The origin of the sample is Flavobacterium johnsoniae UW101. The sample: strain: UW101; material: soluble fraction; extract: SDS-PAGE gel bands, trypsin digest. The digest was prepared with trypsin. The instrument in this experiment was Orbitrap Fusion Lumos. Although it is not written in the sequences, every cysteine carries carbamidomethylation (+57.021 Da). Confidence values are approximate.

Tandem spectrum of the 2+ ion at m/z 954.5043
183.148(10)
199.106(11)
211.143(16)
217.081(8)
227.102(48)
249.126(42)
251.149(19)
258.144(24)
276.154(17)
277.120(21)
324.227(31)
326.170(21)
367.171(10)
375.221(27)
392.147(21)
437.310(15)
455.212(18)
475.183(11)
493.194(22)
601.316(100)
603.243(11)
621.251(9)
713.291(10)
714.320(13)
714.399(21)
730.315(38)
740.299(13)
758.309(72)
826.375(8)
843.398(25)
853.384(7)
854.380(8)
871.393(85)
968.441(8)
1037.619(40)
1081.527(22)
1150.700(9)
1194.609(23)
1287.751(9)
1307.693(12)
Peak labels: {"276.154": "y2 +EK", "375.221": "y3 +V", "601.316": "y5 +PE", "714.399": "y6 +L", "1037.619": "y9 +PII", "1150.700": "y10 +L", "1287.751": "y11 +H", "277.120": "b2 +M[Dioxidation]I", "392.147": "b3 +D", "493.194": "b4 +T", "621.251": "b5 +Q", "758.309": "b6 +H", "871.393": "b7 +L", "968.441": "b8 +P", "1081.527": "b9 +I", "1194.609": "b10 +I", "1307.693": "b11 +L", "258.144": "y2-H2O", "475.183": "b4-H2O", "603.243": "b5-H2O", "740.299": "b6-H2O", "853.384": "b7-H2O", "249.126": "a2", "730.315": "a6", "843.398": "a7", "183.148": "LP-CO internal", "199.106": "PE-CO internal", "211.143": "LP internal", "217.081": "DT internal", "227.102": "PE internal", "251.149": "HL internal", "324.227": "LPI internal", "326.170": "PEV internal", "367.171": "TQH internal", "437.310": "LPII internal", "455.212": "PEVE internal", "854.380": "b7-H2O M+1"}
Best match: M[Dioxidation]IDTQHLPIILPEVEK
Estimated confidence: 85%
Other possibilities: anything else, probability 15%
Precursor mass error: -7.0 ppm | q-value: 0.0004 | Protein match: Leucine--tRNA ligase (leuS, A5FMG2) | Taxon: Flavobacterium johnsoniae | Order not shown by the fragments: M1-I2, P12-E13, E15-K16